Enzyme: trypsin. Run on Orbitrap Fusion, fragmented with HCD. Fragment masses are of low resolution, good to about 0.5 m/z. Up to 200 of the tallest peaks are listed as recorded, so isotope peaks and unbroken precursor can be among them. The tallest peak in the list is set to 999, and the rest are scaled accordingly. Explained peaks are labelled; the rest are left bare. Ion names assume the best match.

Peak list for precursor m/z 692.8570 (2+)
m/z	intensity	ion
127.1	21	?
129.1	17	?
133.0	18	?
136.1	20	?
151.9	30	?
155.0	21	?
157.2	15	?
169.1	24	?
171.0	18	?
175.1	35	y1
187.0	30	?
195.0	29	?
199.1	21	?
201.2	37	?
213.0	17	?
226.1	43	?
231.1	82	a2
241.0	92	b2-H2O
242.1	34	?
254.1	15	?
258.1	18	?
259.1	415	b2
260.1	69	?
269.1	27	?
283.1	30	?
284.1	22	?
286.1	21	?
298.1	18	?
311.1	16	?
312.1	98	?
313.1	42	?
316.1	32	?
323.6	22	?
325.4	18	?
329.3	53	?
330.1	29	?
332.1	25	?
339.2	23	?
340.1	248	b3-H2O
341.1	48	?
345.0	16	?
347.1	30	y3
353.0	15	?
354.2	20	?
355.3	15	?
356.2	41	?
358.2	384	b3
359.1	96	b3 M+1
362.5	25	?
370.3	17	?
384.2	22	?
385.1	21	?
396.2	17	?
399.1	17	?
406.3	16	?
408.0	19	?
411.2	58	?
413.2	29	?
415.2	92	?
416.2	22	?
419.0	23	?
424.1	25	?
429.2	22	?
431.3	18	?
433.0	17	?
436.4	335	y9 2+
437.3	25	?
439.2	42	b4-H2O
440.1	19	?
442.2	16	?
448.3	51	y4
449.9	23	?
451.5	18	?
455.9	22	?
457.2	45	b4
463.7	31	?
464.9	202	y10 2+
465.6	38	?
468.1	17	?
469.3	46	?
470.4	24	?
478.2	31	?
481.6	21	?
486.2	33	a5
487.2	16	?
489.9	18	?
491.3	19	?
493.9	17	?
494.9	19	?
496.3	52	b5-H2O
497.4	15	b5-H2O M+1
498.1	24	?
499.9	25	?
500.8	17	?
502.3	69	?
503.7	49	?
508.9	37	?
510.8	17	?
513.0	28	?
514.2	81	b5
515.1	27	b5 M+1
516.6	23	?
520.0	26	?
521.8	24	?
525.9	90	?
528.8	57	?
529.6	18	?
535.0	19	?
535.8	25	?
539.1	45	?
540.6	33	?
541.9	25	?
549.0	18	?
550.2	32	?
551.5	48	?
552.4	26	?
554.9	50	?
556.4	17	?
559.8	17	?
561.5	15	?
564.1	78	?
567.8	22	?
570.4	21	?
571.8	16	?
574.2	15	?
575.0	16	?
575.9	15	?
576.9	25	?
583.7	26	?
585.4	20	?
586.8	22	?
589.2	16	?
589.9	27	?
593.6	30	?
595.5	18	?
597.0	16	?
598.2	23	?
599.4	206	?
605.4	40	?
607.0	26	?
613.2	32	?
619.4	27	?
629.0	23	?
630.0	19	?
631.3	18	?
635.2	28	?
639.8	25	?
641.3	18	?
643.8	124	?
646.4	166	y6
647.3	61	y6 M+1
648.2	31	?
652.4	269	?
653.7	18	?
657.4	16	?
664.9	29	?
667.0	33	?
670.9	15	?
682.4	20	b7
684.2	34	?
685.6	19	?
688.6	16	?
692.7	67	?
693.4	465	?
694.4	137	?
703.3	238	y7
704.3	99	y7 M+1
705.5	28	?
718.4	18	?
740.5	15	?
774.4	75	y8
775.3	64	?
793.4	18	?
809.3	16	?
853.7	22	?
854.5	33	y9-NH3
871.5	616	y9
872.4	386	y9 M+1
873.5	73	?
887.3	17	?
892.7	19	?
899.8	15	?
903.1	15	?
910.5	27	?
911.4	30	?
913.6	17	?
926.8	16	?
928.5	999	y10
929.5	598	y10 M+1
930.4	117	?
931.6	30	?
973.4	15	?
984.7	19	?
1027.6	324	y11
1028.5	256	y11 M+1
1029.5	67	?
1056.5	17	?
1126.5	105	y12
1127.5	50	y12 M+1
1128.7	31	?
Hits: {"EEVVGPAGPTTATR": "99%"}
Calculated mass: 1383.6994 Da
Explained intensity: 52%
Cleavages seen: 10 of 13
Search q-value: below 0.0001
Observed mass: 1383.699 Da
Residues the ladder does not order: P9-T10, A12-T13